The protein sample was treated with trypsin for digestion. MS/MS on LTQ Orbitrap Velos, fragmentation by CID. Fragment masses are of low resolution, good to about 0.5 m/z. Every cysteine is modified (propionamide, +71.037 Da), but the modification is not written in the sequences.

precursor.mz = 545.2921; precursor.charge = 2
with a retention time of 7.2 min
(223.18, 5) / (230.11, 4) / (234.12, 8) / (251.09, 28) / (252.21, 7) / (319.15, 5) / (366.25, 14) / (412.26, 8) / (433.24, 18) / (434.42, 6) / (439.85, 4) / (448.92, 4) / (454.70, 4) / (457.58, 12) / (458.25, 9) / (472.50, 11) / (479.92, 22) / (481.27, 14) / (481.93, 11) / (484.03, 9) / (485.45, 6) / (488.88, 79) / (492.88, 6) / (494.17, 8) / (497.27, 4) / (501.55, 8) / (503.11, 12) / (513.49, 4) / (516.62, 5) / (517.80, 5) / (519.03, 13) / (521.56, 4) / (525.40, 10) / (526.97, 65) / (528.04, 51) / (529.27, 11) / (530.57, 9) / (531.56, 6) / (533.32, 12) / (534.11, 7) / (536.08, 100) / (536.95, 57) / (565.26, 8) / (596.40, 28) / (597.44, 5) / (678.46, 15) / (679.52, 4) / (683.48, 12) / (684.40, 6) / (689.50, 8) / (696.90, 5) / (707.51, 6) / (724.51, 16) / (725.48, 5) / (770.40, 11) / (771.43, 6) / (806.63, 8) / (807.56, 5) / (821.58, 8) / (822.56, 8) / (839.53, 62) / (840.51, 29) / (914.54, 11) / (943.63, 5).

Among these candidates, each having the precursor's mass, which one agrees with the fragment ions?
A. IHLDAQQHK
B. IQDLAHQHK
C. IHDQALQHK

C
Series b and y, matched ions: 8 for A, 6 for B and 14 for C.

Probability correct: 99%
Annotation: 223.18 a2, 251.09 b2, 366.25 b3, 412.26 y3, 472.50 b8++, 488.88 y8++, 494.17 b4, 525.40 y4, 536.08 parent-H2O++, 565.26 b5, 596.40 y5, 597.44 y5 13C, 678.46 b6, 679.52 b6 13C, 707.51 y6-NH3, 724.51 y6, 725.48 y6 13C, 806.63 b7, 807.56 b7 13C, 839.53 y7, 840.51 y7 13C, 943.63 b8